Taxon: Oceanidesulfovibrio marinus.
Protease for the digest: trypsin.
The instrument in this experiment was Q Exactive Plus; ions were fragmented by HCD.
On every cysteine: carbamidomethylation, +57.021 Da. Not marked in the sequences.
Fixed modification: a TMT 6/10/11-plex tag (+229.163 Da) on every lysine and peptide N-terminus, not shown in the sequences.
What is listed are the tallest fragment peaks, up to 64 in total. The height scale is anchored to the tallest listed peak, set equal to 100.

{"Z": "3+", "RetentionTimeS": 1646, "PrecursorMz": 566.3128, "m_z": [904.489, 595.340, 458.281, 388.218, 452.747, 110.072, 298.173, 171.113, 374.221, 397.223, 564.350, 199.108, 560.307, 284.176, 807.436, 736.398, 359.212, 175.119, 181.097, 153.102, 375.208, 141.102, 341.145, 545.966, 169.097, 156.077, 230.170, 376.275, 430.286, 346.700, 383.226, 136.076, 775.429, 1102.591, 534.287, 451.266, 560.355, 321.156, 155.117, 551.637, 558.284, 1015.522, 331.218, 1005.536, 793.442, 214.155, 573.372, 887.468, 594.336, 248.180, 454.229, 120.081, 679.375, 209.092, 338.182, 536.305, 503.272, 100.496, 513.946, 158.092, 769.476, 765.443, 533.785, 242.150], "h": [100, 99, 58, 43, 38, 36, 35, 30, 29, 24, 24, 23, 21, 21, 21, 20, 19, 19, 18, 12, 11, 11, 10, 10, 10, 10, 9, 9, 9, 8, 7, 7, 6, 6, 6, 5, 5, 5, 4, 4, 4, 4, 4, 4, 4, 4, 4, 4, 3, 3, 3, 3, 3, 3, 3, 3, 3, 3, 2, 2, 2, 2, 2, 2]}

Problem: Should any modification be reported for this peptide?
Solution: None to report.

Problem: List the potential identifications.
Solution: EVHPTPAGDILYR
Chance of being right: 99%

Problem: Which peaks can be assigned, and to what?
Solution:
| m/z | ion |
|---|---|
| 904.489 | y8+ |
| 595.340 | b3+ |
| 458.281 | b2+ |
| 388.218 | b5-H2O++ |
| 452.747 | y8++ |
| 110.072 | H immonium |
| 298.173 | b3++ |
| 171.113 | internal-PT-CO |
| 397.223 | b5++ |
| 564.350 | y4+ |
| 199.108 | internal-PT |
| 560.307 | precursor-H2O+++ |
| 807.436 | y7+ |
| 736.398 | y6+ |
| 359.212 | b1+ |
| 175.119 | y1+ |
| 181.097 | internal-PT-H2O |
| 141.102 | internal-PA-CO |
| 341.145 | internal-PAGD |
| 169.097 | internal-PA |
| 230.170 | tag ion |
| 430.286 | a2+ |
| 346.700 | b4++ |
| 136.076 | Y immonium |
| 775.429 | b5-H2O+ |
| 1102.591 | y10+ |
| 451.266 | y3+ |
| 321.156 | y2-NH3+ |
| 558.284 | b9-H2O++ |
| 331.218 | a1+ |
| 1005.536 | y9+ |
| 793.442 | b5+ |
| 887.468 | y8-NH3+ |
| 454.229 | internal-PAGDI |
| 679.375 | y5+ |
| 338.182 | y2+ |
| 503.272 | y9++ |
| 158.092 | y1-NH3+ |
| 765.443 | a5+ |